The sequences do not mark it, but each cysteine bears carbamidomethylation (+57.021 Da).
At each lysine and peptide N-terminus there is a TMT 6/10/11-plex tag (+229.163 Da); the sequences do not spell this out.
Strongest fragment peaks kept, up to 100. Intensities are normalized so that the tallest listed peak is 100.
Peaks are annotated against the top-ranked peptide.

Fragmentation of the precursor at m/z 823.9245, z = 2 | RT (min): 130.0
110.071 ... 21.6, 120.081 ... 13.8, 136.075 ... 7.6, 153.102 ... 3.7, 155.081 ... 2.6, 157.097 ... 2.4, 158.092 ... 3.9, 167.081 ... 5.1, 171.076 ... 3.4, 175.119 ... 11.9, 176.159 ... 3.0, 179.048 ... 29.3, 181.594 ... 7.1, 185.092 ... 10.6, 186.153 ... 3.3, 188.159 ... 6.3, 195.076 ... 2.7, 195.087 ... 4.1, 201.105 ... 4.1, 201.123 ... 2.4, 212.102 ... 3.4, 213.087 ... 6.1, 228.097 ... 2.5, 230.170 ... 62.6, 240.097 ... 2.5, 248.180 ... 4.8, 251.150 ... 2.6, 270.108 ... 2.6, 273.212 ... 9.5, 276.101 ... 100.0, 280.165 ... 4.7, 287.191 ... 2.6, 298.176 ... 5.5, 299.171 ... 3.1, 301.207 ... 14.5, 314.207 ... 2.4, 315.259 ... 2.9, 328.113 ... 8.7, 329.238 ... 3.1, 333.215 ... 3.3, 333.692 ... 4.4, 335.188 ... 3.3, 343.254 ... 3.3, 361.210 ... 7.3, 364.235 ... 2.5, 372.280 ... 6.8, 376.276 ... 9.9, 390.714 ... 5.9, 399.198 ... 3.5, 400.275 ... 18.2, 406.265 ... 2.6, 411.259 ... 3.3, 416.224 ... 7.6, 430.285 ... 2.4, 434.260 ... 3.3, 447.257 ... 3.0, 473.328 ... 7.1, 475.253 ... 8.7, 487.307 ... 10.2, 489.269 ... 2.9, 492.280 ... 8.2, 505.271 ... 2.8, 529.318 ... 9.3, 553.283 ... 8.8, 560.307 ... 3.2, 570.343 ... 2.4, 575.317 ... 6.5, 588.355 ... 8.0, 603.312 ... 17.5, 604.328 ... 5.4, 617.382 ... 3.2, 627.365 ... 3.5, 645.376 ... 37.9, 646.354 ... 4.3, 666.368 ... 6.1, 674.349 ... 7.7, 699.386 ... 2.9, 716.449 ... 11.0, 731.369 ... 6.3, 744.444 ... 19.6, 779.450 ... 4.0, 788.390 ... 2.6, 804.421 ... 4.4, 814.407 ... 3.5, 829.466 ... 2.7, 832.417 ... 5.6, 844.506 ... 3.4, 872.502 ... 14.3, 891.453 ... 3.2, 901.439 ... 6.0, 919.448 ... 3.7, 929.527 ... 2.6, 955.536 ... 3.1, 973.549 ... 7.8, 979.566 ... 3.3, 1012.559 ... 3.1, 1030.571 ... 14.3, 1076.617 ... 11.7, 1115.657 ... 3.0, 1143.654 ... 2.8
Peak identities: y1 +C 179.048, y2 +P 276.101, b1 +A 301.207, b2 +V 400.275, b3 +S 487.307, b4 +T 588.355, b5 +G 645.376, b6 +V 744.444, b7 +Q 872.502, b8 +T 973.549, b9 +G 1030.571, b10 +I 1143.654, b4-18 570.343, b5-18 627.365, b8-18 955.536, b9-18 1012.559, a1 273.212, a2 372.280, a5 617.382, a6 716.449, a7 844.506, a10 1115.657, whole tag 230.170
Interpretation: AVSTGVQTGIPMPC [near certain, 99%]
Elemental formula: C67[13C]4H120N17[15N]O22S2; Calculated mass: 1645.8371 Da; Error: -1.6 ppm; Intensity explained: 49%; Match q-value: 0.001; Precursor neutral mass: 1645.834 Da; Peptide ends: one end was not made by the enzyme; Order not fixed by the main ion series: P11-M12

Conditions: The biological source of the sample is Sus scrofa domesticus. The sample: material: lung tissue; tmt mix: control and hydrogen sulfide inhalation lung samples; fraction: fraction 4. The protease here was trypsin. Data were collected with HCD fragmentation on Orbitrap Fusion Lumos.